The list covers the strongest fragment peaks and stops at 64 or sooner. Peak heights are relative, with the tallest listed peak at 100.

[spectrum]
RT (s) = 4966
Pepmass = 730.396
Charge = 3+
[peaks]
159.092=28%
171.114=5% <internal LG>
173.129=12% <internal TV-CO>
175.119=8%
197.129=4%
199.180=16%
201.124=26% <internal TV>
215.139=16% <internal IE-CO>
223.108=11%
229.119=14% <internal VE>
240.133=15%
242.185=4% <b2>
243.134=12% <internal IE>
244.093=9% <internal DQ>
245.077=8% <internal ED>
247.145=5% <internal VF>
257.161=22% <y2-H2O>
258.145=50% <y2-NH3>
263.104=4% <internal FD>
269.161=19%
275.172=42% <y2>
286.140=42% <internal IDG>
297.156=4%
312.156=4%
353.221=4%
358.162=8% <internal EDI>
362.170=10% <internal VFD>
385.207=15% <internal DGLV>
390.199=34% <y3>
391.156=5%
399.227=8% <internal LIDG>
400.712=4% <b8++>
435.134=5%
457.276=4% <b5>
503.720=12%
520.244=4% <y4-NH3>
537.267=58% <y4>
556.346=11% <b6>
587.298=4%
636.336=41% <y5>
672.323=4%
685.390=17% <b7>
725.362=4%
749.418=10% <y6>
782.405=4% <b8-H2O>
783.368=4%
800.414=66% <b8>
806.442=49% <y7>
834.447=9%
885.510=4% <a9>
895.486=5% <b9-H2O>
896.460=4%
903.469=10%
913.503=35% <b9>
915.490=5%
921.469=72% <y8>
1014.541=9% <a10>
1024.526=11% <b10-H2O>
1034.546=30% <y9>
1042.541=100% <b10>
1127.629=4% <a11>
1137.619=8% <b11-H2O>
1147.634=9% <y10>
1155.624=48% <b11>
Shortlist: {"KLGGTVEDIELIDGLVFDQK": "very strong, 99%"}
Modified residues: none; Formula: C98H161N23O33; Share of listed intensity explained: 84%; Bond coverage: 15 of 19; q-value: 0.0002; Source protein: T-complex protein 1 subunit delta (DPMN_101754, A0A9D4LKH8); Position in protein: 309-328; Measured neutral mass: 2188.166 Da; Order not fixed by the main ion series: K1-L2, G3-T5, Q19-K20

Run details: The sample under study is from Dreissena polymorpha. Enzymatic digestion was performed using trypsin. What were the spectra measured on? Q Exactive HF.